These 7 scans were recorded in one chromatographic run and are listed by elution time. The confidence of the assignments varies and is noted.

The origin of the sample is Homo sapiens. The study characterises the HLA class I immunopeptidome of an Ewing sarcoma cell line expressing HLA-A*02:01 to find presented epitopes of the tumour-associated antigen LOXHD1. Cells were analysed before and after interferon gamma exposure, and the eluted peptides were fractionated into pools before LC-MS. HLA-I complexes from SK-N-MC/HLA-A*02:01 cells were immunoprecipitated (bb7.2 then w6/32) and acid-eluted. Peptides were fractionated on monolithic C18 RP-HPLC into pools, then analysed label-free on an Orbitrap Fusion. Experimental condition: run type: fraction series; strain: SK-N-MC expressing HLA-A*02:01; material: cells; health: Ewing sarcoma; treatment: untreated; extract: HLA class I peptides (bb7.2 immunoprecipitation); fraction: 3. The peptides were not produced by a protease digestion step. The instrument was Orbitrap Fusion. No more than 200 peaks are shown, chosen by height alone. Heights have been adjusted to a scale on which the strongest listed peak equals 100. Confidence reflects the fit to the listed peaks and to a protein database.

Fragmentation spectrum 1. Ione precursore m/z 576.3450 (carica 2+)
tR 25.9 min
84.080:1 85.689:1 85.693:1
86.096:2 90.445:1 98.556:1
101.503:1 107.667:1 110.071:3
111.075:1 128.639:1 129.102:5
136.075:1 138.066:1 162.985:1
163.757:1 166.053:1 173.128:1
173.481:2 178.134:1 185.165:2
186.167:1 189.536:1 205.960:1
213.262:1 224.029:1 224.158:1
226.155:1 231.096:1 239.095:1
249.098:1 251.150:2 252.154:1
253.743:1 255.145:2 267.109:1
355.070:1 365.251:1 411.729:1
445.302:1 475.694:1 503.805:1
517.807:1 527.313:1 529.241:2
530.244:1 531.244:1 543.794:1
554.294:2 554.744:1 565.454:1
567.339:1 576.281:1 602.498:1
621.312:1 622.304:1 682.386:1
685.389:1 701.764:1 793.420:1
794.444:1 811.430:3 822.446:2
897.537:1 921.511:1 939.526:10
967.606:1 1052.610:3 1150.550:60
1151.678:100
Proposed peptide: VIKEKGLEHV
Probability correct: 0.90
Also possible: -
PTMs: none; Molecular formula: C52H90N14O15; Matched intensity: 58%; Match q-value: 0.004
Ions assigned:
* 84.080 = K-NH3 immonium
* 86.096 = L/I immonium
* 110.071 = H immonium
* 111.075 = H immonium isotope
* 185.165 = a2
* 186.167 = a2 isotope
* 255.145 = y2
* 517.807 = b9(2+)
* 554.294 = y5
* 567.339 = parent-H2O(2+)
* 682.386 = y6
* 793.420 = y7-H2O
* 811.430 = y7
* 897.537 = b8
* 921.511 = y8-H2O
* 939.526 = y8
* 1052.610 = y9
* 1151.678 = parent

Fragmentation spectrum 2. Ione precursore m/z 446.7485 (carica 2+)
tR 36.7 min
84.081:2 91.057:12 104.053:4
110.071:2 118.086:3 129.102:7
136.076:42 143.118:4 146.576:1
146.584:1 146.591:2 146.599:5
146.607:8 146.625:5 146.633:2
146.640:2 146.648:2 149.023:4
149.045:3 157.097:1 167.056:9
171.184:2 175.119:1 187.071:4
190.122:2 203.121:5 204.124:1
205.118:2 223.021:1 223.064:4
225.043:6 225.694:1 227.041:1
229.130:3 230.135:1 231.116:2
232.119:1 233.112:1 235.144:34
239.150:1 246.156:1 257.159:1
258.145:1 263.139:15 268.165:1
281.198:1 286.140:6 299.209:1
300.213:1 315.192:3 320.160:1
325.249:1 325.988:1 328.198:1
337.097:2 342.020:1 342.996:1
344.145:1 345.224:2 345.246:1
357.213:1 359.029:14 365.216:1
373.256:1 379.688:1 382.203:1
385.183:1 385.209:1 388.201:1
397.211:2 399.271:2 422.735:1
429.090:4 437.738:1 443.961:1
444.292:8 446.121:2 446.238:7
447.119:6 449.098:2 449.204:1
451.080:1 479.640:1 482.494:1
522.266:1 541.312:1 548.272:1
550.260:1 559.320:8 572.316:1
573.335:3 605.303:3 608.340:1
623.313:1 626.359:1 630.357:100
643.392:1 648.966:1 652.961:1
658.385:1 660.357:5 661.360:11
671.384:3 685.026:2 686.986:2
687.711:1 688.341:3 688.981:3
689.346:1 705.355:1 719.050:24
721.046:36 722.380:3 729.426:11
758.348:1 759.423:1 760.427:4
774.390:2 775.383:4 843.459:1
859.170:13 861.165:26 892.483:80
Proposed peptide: YVGEVVRA
Probability correct: 0.98
Also possible: -
PTMs: none; Molecular formula: C40H65N11O12; Matched intensity: 48%; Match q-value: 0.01
Ions assigned:
* 136.076 = Y immonium
* 229.130 = y2-NH3
* 230.135 = y2-NH3 isotope
* 235.144 = a2
* 246.156 = y2
* 263.139 = b2
* 286.140 = VGE internal
* 320.160 = b3
* 328.198 = y3-NH3
* 345.224 = y3
* 365.216 = y7(2+)
* 385.209 = VGEV internal
* 444.292 = y4
* 449.204 = b4
* 548.272 = b5
* 573.335 = y5
* 630.357 = y6
* 729.426 = y7
* 892.483 = parent

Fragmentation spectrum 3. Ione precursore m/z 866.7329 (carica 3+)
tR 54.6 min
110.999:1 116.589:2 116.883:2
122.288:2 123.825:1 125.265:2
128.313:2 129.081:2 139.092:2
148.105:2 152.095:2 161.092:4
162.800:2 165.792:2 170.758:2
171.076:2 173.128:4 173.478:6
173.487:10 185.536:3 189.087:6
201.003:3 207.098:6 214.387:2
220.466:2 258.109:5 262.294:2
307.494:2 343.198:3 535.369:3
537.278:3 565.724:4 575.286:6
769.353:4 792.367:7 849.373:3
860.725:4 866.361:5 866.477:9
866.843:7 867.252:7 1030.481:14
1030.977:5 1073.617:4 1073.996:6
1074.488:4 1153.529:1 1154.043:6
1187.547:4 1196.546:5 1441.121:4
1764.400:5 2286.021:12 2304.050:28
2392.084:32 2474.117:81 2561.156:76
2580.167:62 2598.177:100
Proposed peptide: unassigned

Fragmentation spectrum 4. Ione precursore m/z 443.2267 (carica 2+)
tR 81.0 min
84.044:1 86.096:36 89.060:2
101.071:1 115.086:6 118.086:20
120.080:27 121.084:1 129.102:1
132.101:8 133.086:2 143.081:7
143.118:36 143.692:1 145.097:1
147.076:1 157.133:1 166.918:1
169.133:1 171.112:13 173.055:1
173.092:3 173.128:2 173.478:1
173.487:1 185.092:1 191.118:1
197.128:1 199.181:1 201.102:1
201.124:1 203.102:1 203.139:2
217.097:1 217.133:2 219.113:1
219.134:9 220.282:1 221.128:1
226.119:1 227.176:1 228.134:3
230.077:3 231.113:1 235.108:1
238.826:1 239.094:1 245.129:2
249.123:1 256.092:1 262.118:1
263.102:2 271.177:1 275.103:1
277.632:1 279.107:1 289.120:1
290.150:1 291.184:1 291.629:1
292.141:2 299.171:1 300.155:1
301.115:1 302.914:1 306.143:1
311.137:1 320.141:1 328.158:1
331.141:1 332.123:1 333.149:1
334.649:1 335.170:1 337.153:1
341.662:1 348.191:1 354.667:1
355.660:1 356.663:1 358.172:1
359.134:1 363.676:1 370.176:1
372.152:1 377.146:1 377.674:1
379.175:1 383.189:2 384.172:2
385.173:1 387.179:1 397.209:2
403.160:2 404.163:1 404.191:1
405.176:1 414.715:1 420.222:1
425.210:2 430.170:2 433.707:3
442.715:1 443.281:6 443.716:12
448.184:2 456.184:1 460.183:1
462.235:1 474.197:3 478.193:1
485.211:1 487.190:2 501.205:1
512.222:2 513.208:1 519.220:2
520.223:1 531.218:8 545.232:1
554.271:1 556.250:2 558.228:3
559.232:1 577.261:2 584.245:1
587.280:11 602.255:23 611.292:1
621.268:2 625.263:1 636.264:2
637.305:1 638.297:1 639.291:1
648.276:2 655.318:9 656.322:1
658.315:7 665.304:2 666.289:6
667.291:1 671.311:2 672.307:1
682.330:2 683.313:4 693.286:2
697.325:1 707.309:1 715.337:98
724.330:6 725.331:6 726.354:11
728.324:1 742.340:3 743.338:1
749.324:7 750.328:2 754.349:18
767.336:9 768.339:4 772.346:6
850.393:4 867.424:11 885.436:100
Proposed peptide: unassigned
A peptide near this m/z would explain some peaks: AAFDGGFTV [z=2] - y1 118.086, b2 143.081, y2 219.134, b3 290.150, b4 405.176, b6 519.220, b7 666.289, y7 742.340, b8 767.336

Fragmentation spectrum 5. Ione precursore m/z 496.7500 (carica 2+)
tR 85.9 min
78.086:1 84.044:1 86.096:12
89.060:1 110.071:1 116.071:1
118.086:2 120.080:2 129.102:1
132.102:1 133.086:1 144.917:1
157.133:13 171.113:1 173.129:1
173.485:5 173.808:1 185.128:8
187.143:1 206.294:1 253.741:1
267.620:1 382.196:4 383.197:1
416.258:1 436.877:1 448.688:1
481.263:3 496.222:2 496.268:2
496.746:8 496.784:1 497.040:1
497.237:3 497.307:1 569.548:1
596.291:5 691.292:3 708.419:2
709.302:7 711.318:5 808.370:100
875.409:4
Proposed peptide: not identified

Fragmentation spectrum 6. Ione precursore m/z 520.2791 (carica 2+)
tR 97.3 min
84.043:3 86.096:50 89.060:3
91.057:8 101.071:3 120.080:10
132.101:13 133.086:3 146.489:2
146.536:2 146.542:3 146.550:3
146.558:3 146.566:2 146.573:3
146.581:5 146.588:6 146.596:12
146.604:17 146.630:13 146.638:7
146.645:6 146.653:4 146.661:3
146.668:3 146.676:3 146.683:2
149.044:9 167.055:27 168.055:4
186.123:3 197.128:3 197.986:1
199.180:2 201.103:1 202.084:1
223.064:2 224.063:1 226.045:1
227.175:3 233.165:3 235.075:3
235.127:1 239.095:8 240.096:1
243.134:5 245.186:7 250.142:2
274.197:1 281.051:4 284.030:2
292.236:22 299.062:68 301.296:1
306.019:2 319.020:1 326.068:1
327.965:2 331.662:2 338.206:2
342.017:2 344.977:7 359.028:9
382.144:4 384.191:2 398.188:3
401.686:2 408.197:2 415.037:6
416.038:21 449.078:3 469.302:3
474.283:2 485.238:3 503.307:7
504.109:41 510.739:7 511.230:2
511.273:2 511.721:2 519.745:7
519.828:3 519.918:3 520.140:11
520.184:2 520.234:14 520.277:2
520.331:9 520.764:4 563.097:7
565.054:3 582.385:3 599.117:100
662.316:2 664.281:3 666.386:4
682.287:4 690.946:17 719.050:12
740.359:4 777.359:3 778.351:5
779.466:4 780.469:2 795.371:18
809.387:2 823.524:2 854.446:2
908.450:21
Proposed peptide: unknown

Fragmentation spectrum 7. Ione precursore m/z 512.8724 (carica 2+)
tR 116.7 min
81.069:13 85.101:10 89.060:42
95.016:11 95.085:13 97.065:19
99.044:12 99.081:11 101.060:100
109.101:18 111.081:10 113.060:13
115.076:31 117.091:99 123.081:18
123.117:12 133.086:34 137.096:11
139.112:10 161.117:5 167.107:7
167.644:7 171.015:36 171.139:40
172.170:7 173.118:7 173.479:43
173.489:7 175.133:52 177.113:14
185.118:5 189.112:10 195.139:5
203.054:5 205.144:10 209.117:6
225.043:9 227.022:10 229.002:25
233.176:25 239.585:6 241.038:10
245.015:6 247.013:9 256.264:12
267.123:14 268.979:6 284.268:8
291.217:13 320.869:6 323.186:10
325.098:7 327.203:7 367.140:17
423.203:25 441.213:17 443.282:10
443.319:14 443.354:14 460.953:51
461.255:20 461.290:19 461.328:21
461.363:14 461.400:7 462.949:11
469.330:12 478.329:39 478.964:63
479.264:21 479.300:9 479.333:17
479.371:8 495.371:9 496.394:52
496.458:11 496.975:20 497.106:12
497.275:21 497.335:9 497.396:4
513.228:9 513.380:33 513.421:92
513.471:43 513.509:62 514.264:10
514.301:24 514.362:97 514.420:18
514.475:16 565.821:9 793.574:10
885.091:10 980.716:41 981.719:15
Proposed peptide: unidentified